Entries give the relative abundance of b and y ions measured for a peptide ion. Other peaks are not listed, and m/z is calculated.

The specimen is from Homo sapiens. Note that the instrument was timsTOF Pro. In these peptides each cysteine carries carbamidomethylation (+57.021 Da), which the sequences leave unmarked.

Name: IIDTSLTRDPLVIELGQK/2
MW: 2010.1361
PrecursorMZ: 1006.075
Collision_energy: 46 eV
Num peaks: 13
275.171 49 y2
332.193 70 y3
342.202 71 b3
445.277 100 y4
574.320 29 y5
643.366 50 b6
687.404 15 y6
786.472 76 y7
996.609 57 y9
1015.542 13 b9
1225.679 63 b11
1437.831 59 b13
1679.958 37 b15

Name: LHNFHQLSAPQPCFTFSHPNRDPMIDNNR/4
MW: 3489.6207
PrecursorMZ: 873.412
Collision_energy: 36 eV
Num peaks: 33
251.150 17 b2
365.193 48 b3
389.193 41 b6^2+
403.205 35 y3
445.735 38 b7^2+
489.251 23 b8^2+
512.262 8 b4
524.770 31 b9^2+
573.296 16 b10^2+
631.316 42 y5
637.325 56 b11^2+
649.320 19 b5
671.320 37 y11^2+
685.852 48 b12^2+
739.849 34 y12^2+
765.867 14 b13^2+
777.379 7 b6
783.366 38 y13^2+
839.401 27 b14^2+
856.900 24 y14^2+
859.409 17 y7
889.925 17 b15^2+
890.463 8 b7
907.424 13 y15^2+
977.495 6 b8
980.958 22 y16^2+
1048.532 38 b9
1109.500 100 y18^2+
1173.529 32 y19^2+
1222.055 25 y20^2+
1257.574 32 y21^2+
1273.644 16 b11
1301.090 31 y22^2+

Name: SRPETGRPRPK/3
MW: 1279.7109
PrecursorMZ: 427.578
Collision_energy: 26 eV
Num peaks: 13
244.140 95 b2
355.725 88 y6^2+
406.248 62 y7^2+
470.236 48 b4
470.770 62 y8^2+
497.319 93 y4
519.284 100 b9^2+
519.296 68 y9^2+
567.810 53 b10^2+
571.283 21 b5
597.347 13 y10^2+
811.490 21 y7
881.459 24 b8

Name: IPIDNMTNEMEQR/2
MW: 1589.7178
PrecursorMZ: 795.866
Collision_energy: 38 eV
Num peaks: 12
303.178 81 y2
324.228 53 b3
432.220 56 y3
439.255 100 b4
553.298 69 b5
563.261 46 y4
684.339 61 b6
692.303 63 y5
806.346 71 y6
907.394 44 y7
1038.434 75 y8
1152.477 42 y9